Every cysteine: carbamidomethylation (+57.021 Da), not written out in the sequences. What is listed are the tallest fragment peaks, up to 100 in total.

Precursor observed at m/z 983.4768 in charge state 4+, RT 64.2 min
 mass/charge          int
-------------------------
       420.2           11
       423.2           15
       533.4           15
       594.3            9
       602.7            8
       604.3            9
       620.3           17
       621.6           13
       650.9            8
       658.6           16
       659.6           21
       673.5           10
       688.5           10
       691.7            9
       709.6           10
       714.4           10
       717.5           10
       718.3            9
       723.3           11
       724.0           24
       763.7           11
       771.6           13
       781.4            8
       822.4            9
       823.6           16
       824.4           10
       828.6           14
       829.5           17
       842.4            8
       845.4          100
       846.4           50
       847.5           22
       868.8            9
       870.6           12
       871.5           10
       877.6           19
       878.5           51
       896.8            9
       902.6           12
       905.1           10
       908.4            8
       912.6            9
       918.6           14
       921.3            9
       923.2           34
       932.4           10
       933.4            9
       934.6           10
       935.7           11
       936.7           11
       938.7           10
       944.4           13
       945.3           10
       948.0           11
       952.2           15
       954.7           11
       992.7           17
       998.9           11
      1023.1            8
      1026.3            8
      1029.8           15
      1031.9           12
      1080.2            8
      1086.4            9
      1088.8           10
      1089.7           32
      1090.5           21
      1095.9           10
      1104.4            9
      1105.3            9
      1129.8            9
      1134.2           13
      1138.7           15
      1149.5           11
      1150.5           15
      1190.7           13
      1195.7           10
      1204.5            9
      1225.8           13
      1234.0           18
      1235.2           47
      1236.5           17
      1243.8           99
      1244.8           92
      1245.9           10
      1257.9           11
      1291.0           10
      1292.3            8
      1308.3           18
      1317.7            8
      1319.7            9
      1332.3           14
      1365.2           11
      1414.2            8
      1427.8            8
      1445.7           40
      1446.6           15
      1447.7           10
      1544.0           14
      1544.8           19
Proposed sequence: HAPQVALENEDLQPLVDLPVAGDCLSCGSPGASLGESK
Match confidence: 0.99
Share of listed intensity explained: 28%
Bonds covered: 13 of 37
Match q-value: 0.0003
Protein: Vacuolar protein sorting-associated protein 13 VPS13 adaptor binding domain-containing protein (TCDM_08061, V5AT23)
Organism: Trypanosoma cruzi
Neutral mass: 3929.878 Da
Residues whose order the peaks leave open: H1-A6, E8-D11, P14-L15, V16-D17, L18-L25, C27-G28, P30-A32, S33-L34, G35-K38
Peak annotations:
420.2 y4
620.3 y6
845.4 y9
932.4 y10
1149.5 y12
1236.5 y13
1138.7 y23^2
1243.8 y25^2
604.3 b6
717.5 b7
1204.5 b11
1317.7 b12
659.6 b12^2
1445.7 b13
935.7 b17^2
1544.0 b29^2
1080.2 y22-H2O^2
1427.8 b13-H2O
533.4 y5 or b5
1446.6 b13 iso1

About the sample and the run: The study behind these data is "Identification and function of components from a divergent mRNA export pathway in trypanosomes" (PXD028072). The sample material stems from Trypanosoma cruzi Dm28c. Digestion of the proteins employed trypsin. For these measurements the instrument was LTQ Orbitrap XL ETD. Expect fragment mass errors of up to 0.5 m/z.